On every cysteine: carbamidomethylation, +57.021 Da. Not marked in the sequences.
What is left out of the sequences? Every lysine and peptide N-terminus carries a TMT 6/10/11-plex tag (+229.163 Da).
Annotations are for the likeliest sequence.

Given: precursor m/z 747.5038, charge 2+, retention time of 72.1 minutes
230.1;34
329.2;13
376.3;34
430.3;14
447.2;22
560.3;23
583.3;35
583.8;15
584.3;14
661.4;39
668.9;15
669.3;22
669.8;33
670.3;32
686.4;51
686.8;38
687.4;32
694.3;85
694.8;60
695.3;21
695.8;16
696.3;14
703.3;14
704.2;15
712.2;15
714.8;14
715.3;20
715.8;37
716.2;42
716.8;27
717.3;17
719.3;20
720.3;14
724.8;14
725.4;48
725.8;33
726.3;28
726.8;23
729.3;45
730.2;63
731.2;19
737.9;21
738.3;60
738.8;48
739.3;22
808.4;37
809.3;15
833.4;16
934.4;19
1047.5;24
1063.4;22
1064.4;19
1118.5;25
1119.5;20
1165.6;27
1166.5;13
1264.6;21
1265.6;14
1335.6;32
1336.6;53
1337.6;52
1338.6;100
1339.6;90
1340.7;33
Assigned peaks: 376.3: y1 +K; 447.2: y2 +A; 560.3: y3 +L; 661.4: y4 +T; 808.4: y5 +F; 1165.6: y6 +K; 583.3: y6²⁺; 329.2: b1 +V; 686.4: b2 +K; 833.4: b3 +F; 934.4: b4 +T; 1047.5: b5 +L; 1118.5: b6 +A; 430.3: y2-NH3; 669.3: b2-NH3; 738.3: precursor-H2O²⁺; 809.3: y5 13C; 1119.5: b6 13C; 1166.5: y6 13C
Possible identities:
1. VKFTLAK - 99%
Chemical formula: C63[13C]12H127N12[15N]3O15 | Calculated mass: 1492.9950 Da | Backbone bonds with an ion: 6 of 6 | Measured neutral mass: 1492.993 Da

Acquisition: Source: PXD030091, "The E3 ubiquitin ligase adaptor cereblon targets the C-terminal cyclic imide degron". Species in the dataset: Homo sapiens and Bos taurus. The study maps C-terminal cyclic imide post-translational modifications in proteins and tests whether the E3 ligase adaptor cereblon recognises them as degrons. Proteomes of tissues (red blood cells, bovine lens) and human cell lines were profiled by TMT-labelled quantitative proteomics to see how cereblon regulates these modifications globally. Experimental condition: strain: MM.1S; material: cells. Proteins were subjected to digestion with trypsin. Instrument: Orbitrap Fusion Lumos; fragmentation: CID. Fragments were measured at unit resolution, so match them within 0.5 m/z.